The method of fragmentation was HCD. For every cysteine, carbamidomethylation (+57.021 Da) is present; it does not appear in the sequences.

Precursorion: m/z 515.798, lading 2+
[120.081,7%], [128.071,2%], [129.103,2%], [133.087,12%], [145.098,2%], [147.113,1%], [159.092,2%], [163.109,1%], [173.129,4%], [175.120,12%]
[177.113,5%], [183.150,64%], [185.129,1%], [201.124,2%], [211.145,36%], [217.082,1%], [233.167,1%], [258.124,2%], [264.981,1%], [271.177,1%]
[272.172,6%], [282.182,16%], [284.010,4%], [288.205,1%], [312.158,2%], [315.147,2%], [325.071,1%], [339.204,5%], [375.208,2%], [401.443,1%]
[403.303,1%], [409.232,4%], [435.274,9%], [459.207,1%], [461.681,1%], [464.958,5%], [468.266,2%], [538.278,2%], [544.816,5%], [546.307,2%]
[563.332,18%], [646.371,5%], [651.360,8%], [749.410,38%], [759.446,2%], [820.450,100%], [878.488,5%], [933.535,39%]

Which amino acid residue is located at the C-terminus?
That is arginine (R).

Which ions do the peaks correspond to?
y1: 175.120
y2: 288.205
y3: 435.274
y4: 563.332
y5: 749.410
y5++: 375.208
y6: 820.450
y7: 933.535
b2: 211.145
b3: 282.182
b4: 468.266
y2-NH3: 271.177
y4-NH3: 546.307
a2: 183.150
int LA: 185.129
int AW: 258.124
int WQ: 315.147
immonium F: 120.081
immonium W: 159.092

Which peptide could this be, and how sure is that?
PLAWQFLR
Confidence: confident

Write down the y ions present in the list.
y1, y2, y3, y4, y5, y6 and y7.